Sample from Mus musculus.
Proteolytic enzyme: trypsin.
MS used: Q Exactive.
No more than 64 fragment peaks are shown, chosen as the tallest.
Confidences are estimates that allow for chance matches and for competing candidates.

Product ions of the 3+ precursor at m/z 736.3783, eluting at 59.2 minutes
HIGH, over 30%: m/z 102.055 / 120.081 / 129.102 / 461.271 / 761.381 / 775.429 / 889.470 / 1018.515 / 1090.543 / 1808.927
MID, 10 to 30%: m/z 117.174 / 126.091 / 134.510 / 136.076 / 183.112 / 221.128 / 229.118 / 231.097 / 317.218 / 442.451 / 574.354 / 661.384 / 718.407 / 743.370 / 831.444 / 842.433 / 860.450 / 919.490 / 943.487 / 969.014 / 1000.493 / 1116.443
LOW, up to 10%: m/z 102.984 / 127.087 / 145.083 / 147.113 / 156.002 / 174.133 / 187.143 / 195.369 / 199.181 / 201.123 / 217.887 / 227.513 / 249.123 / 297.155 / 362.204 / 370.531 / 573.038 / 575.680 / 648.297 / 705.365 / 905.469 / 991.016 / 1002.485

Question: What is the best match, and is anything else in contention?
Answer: EKGADFLVTEVENGGSLGSK[+42.0106]K - 0.99

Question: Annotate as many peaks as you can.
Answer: y1 (147.113) | y2 (317.218) | y4 (461.271) | y5 (574.354) | y6 (661.384) | y7 (718.407) | y8 (775.429) | y9 (889.470) | y10 (1018.515) | b6 (648.297) | b7 (761.381) | b8 (860.450) | b10 (1090.543) | y1-H2O (129.102) | b3-H2O (297.155) | b7-H2O (743.370) | b8-H2O (842.433) | b9-H2O (943.487) | a1 (102.055) | int. VT-H2O (183.112) | int. VT (201.123) | int. EV (229.118) | int. TE (231.097) | imm. F (120.081) | imm. K(ac)-NH3 (126.091)

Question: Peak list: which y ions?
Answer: y1, y2, y4, y5, y6, y7, y8, y9 and y10.